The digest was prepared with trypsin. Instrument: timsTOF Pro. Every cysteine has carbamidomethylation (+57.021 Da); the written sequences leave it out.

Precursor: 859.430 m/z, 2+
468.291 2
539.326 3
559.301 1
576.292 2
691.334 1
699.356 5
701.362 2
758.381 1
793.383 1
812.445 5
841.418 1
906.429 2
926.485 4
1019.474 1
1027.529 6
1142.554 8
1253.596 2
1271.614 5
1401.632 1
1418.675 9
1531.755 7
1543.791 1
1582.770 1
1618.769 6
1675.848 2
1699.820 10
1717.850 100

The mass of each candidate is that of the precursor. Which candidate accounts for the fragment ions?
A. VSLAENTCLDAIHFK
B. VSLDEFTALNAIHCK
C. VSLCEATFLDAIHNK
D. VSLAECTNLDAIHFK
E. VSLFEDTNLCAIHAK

Option: E; peptide: VSLFEDTNLCAIHAK. The b and y ions that match come to 3 for A, 6 for B, 3 for C, 3 for D and 14 for E.

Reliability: 99%
Ions assigned:
m/z 468.291: y4
m/z 539.326: y5
m/z 699.356: y6
m/z 812.445: y7
m/z 926.485: y8
m/z 1027.529: y9
m/z 1142.554: y10
m/z 1271.614: y11
m/z 1418.675: y12
m/z 1531.755: y13
m/z 1618.769: y14
m/z 576.292: b5
m/z 691.334: b6
m/z 906.429: b8
m/z 1253.596: y11-H2O
m/z 1401.632: y12-NH3
m/z 1717.850: parent